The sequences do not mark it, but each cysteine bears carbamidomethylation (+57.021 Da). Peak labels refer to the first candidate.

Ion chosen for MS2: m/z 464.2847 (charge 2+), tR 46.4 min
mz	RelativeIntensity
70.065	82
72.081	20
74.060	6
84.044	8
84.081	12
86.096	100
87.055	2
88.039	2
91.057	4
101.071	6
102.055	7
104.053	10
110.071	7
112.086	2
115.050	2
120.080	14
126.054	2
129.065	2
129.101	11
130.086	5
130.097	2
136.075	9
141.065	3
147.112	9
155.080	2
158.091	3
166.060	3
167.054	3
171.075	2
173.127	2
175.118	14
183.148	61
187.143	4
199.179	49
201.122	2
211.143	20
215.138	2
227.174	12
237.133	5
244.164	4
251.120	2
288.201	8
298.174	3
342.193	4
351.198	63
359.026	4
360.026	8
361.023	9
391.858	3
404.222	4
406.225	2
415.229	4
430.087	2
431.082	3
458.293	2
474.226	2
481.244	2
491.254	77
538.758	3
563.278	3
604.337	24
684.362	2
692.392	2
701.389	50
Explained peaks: [(175.118, "y1"), (404.222, "y3"), (491.254, "y4"), (604.337, "y5"), (701.389, "y6"), (351.198, "y6^2"), (227.174, "b2"), (158.091, "y1-17"), (474.226, "y4-17"), (684.362, "y6-17"), (342.193, "y6-18^2"), (199.179, "a2"), (173.127, "internal-IS-28"), (183.148, "internal-LP-28"), (201.122, "internal-IS"), (211.143, "internal-LP"), (298.174, "internal-PIS"), (70.065, "imm P"), (74.060, "imm T"), (84.044, "imm Q-17"), (86.096, "imm L/I"), (101.071, "imm Q"), (112.086, "imm R-17")]
Assignment: LLPISTQR
How sure: 99%
Runners-up: n/a
Modifications: none; Monoisotopic mass: 926.5549 Da; Precursor mass error: -0.1 ppm; Explained intensity: 74%; Protein: Beta/gamma crystallin 'Greek key' domain-containing protein (A0A671WJC7); Position in protein: 699-706; Species: Sparus aurata; Order taken from the database: T6-Q7

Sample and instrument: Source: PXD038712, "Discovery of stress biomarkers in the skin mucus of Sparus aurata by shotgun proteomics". Organism of origin: Sparus aurata. Recorded for this sample: material: skin mucus; treatment: hypoxia. Cleavage enzyme: trypsin. Instrument | Q Exactive.